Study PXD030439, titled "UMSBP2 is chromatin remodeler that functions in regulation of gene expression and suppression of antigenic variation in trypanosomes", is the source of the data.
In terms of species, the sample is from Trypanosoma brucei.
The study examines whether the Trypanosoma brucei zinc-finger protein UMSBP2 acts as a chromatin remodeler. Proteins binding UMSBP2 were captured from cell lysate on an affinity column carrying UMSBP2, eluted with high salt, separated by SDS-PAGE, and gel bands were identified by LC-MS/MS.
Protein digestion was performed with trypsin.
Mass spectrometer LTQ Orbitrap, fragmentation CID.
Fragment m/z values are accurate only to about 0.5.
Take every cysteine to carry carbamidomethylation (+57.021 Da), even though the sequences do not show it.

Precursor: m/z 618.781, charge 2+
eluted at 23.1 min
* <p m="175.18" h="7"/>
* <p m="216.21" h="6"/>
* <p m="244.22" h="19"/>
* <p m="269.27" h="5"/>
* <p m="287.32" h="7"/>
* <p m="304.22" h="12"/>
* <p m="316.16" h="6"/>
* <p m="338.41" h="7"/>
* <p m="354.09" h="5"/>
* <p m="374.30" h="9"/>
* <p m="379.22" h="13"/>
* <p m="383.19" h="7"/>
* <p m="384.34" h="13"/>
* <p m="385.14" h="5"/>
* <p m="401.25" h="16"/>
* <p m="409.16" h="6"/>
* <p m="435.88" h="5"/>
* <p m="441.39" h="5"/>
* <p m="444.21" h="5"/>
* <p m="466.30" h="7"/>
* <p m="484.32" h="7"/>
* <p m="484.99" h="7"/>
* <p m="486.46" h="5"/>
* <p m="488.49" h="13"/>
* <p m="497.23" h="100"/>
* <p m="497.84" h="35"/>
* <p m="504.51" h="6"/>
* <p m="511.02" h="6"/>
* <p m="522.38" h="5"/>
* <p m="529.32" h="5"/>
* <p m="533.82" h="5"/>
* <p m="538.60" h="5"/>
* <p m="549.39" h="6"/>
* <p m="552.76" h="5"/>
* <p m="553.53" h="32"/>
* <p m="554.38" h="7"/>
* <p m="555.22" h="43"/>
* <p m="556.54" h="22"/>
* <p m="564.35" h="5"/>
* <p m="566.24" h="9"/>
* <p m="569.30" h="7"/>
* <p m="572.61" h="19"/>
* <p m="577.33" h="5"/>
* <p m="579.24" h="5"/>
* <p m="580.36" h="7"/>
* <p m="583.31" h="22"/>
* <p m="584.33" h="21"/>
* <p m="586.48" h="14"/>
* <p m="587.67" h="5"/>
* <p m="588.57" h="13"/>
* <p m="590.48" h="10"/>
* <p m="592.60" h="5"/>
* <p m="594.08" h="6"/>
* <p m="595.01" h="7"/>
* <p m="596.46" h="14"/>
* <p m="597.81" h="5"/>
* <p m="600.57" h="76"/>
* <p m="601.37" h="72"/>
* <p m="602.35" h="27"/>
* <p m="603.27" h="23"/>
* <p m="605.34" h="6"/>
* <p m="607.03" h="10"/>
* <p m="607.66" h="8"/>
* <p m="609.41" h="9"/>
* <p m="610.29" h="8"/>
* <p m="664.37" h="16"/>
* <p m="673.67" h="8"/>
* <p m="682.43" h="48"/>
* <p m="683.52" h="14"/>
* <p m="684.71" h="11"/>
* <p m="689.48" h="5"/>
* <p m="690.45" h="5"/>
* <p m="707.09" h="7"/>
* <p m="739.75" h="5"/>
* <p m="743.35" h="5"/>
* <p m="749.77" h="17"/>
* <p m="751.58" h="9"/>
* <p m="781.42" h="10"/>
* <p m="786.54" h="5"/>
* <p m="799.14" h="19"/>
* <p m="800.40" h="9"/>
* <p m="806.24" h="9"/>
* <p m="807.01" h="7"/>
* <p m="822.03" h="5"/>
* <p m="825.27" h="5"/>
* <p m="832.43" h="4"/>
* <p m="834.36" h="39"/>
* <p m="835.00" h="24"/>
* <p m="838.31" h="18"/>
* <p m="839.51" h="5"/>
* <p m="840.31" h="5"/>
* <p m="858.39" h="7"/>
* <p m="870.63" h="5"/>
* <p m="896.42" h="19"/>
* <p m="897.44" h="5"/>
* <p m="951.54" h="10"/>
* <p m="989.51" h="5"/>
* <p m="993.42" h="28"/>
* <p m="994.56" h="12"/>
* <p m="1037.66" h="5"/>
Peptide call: AGDPDVESSFGR (prob. 99%)
Formula: C51H77N15O21; Share of listed intensity explained: 32%; Neutral mass: 1235.547 Da
Fragment assignments: y1 175.18, a3 216.21, b3 244.22, y3 379.22, y4 466.30, y9++ 497.23, y5 553.53, y5 M+1 554.38, b6 555.22, y11++ 583.31, y6-H2O 664.37, y6 682.43, y6 M+1 683.52, y7 781.42, b9 858.39, y8 896.42, y8 M+1 897.44, y9 993.42, y9 M+1 994.56